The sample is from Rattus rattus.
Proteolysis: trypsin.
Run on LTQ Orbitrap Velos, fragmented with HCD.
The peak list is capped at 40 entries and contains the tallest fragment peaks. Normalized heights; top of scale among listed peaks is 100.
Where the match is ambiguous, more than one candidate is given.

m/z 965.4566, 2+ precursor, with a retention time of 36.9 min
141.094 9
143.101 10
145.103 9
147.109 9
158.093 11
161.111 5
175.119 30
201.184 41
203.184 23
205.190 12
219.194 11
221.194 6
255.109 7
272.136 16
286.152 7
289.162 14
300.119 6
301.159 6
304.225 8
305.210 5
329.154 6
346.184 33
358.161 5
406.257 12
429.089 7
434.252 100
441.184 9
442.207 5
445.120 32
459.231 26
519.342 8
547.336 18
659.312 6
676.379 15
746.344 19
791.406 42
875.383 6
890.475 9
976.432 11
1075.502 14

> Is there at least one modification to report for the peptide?
Yes, modified as follows: an iTRAQ 8-plex tag on the N-terminus and oxidation on M12.

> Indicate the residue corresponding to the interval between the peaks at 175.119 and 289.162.
Observed 114.043, residue mass 114.043, matched to asparagine (N).

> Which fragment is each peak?
158.093 is y1-17, 175.119 is y1, 272.136 is y2-17, 289.162 is y2, 305.210 is whole tag, 358.161 is LED internal, 406.257 is a1, 434.252 is b1, 459.231 is y4-64, 519.342 is a2, 547.336 is b2, 659.312 is y6-64, 676.379 is b3, 746.344 is y7-64, 791.406 is b4, 875.383 is y8-64, 890.475 is b5, 976.432 is y9-64, 1075.502 is y10-64

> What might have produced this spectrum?
[iTRAQ8plex]-ELEDVTESAESM[Oxidation]NR (confidence 99%)